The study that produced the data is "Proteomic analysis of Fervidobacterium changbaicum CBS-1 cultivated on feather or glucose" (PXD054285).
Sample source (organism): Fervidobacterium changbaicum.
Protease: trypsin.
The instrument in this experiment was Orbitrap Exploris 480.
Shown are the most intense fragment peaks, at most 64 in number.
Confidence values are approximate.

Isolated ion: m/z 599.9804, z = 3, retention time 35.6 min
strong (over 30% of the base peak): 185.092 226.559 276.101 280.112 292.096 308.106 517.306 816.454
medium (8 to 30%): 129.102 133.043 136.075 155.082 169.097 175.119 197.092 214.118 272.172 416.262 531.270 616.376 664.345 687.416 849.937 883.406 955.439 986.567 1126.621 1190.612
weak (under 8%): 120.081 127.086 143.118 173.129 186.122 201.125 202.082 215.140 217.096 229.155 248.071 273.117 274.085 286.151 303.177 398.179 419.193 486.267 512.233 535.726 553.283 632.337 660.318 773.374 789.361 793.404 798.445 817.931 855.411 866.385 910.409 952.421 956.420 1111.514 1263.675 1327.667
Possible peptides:
1. VNSAVHGM(+15.99)AVEAVTIQR (firm, 99%)
Mods: oxidation on M8
Chemical formula: C75H128N24O25S
Matched intensity: 44%
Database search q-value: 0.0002
Protein: Ion-translocating oxidoreductase complex subunit C (rnfC, A0ABX5QUL3)
Protein's organism: Fervidobacterium changbaicum
Order not fixed by the main ion series: S3-V5, G7-M8
Fragment assignments: 175.119 [y1+]; 303.177 [y2+]; 416.262 [y3+]; 517.306 [y4+]; 616.376 [y5+]; 687.416 [y6+]; 816.454 [y7+]; 986.567 [y9+]; 1190.612 [y11+]; 1327.667 [y12+]; 664.345 [y12++]; 849.937 [y16++]; 214.118 [b2+]; 883.406 [b9+]; 1111.514 [b11+]; 286.151 [y2-NH3+]; 798.445 [y7-H2O+]; 1126.621 [y11-CH4SO+]; 1263.675 [y12-CH4SO+]; 817.931 [y16-CH4SO++]; 197.092 [b2-NH3+]; 398.179 [b8-NH3++]; 866.385 [b9-NH3+]; 186.122 [a2+]; 855.411 [a9+]; 273.117 [internal NSA]; 276.101 [internal GM(+15.99)A]